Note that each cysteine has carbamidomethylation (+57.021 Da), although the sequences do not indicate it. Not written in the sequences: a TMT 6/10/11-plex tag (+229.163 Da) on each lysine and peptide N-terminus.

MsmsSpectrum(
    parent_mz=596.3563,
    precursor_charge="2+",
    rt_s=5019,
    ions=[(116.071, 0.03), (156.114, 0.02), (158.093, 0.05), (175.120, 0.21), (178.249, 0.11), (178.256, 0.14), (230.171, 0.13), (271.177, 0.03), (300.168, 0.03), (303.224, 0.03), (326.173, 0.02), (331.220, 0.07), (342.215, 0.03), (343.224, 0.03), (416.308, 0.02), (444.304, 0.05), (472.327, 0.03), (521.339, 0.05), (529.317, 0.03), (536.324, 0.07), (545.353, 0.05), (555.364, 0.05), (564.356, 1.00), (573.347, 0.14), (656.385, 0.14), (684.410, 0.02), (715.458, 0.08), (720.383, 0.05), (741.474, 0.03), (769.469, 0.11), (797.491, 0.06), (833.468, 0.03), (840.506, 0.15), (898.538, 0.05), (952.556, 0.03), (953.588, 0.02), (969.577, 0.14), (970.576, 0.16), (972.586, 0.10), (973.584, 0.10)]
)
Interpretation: TLEM[Oxidation]IALR [0.50]; else TLEM[Oxidation]LALR [0.50]
Ions assigned, assuming the first: 158.093 -> y1-NH3; 175.120 -> y1; 230.171 -> cleaved tag; 271.177 -> y2-NH3; 303.224 -> a1; 331.220 -> b1; 342.215 -> y3-NH3; 416.308 -> a2; 444.304 -> b2; 472.327 -> y4; 545.353 -> a3; 555.364 -> y5-CH4SO; 564.356 -> precursor-CH4SO(2+); 573.347 -> b3; 656.385 -> b4-CH4SO; 684.410 -> y6-CH4SO; 720.383 -> b4; 769.469 -> b5-CH4SO; 797.491 -> y7-CH4SO; 833.468 -> b5; 840.506 -> b6-CH4SO; 953.588 -> b7-CH4SO

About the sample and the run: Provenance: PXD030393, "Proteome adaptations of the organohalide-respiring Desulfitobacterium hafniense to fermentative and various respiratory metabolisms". The analysed material came from Desulfitobacterium hafniense DCB-2. Enzyme: trypsin. Fragmentation by HCD; spectra measured on Orbitrap Fusion Lumos.